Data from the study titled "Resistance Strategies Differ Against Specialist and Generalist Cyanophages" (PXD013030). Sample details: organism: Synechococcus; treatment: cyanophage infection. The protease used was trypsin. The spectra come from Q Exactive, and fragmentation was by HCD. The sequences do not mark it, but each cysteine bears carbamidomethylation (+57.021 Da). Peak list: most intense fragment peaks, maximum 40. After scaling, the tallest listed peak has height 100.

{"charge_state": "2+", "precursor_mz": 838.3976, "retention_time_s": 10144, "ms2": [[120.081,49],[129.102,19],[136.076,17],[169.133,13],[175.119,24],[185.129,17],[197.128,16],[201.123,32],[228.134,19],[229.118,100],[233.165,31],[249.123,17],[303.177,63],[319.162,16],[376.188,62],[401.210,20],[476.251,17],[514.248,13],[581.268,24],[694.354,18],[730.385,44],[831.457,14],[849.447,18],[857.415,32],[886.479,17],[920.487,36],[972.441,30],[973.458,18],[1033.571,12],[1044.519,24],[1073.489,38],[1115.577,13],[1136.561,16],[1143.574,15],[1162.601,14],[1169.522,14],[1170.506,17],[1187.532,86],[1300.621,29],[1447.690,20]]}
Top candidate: VEFINTDYLYDQR 0.90
Mods: none
Formula: C76H110N18O25
Calculated mass: 1674.7890 Da
Matched intensity: 63%
Cleavages seen: 10 of 12
Stretches of unproven order: V1-E2, Y10-D11
Peak annotations:
120.081 → Imm-F
136.076 → Imm-Y
175.119 → y1
201.123 → a2
228.134 → int(IN)
229.118 → b2
303.177 → y2
376.188 → b3
476.251 → int(FINT)
581.268 → y4
694.354 → y5
857.415 → y6
972.441 → y7
1073.489 → y8
1169.522 → y9-18
1170.506 → y9-17
1187.532 → y9
1300.621 → y10
1447.690 → y11